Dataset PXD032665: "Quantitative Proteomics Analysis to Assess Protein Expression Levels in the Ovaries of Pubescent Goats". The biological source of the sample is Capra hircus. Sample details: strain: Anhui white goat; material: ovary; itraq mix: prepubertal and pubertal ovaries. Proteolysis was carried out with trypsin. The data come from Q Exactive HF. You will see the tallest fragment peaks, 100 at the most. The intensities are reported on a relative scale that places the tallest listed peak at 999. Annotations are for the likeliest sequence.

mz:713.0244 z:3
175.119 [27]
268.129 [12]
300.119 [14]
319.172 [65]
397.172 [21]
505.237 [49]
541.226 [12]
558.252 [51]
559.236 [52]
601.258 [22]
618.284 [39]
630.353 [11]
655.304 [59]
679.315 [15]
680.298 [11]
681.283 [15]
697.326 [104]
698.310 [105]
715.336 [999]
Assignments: no assignments
ID: no confident match